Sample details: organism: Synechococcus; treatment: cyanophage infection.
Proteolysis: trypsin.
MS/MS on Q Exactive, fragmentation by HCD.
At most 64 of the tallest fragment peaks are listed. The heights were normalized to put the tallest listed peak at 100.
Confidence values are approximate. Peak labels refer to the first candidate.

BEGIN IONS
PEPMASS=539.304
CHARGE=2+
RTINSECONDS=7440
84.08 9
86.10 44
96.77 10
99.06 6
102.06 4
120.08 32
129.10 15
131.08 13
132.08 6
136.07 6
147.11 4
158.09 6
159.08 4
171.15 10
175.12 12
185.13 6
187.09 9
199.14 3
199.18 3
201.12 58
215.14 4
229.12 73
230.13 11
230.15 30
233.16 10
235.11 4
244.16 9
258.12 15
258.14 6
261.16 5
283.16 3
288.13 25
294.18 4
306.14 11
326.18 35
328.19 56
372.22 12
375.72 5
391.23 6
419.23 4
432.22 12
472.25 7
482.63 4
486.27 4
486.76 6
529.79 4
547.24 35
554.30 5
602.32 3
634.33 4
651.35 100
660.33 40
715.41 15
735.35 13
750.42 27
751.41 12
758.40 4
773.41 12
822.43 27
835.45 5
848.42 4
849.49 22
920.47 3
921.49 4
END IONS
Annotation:
175.12 → y1 +R
554.30 → y4 +EIH
651.35 → y5 +P
326.18 → y5++
750.42 → y6 +V
375.72 → y6++
849.49 → y7 +V
229.12 → b2 +DI
328.19 → b3 +V
158.09 → y1-NH3
634.33 → y5-NH3
201.12 → a2
171.15 → VV-CO internal
199.14 → VV internal
86.10 → immonium L/I
102.06 → immonium E
Hits:
1. DIVVPEIHR	99%
PTMs: none | Share of listed intensity explained: 48% | Bond coverage: 5 of 8 | Measured neutral mass: 1076.593 Da | Order taken from the database: D1-I2, E6-H8